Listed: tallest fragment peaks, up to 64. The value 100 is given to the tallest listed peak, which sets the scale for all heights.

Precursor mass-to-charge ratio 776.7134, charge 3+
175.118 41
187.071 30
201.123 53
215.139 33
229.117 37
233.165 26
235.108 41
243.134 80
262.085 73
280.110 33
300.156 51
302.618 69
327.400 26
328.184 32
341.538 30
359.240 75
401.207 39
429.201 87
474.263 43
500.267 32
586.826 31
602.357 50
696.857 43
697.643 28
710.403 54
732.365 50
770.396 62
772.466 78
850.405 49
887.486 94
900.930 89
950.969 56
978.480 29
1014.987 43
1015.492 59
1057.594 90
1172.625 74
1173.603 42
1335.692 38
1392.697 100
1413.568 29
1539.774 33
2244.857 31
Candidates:
#1 ADIEVTC[Carbamidomethyl]FGYDGIDAVKDALR	99%
PTMs: carbamidomethylation on C7 | Molecular formula: C101H158N26O35S | Monoisotopic mass: 2327.1104 Da | Precursor error: +3.4 ppm | Measured neutral mass: 2327.118 Da
What each peak is: 175.118 = y1; 187.071 = b2; 201.123 = internal VT; 215.139 = internal IE-CO; 229.117 = internal DI; 243.134 = internal IE; 262.085 = internal TC[Carbamidomethyl]; 300.156 = b3; 359.240 = y3; 429.201 = b4; 474.263 = y4; 586.826 = y11 2+; 602.357 = y5; 696.857 = y13 2+; 770.396 = y14 2+; 772.466 = y7; 850.405 = y15 2+; 887.486 = y8; 900.930 = y16 2+; 1014.987 = y18 2+; 1015.492 = y18 2+ isotope; 1057.594 = y10; 1172.625 = y11; 1335.692 = y12; 1392.697 = y13; 1539.774 = y14

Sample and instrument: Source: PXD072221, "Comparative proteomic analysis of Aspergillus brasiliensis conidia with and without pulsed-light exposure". The sample was sourced from Aspergillus brasiliensis CBS 101740. Recorded for this sample: strain: CBS 101740; material: conidia; treatment: untreated control; dose: 0 J/cm2. The protease here was trypsin. Instrument | Q Exactive HF.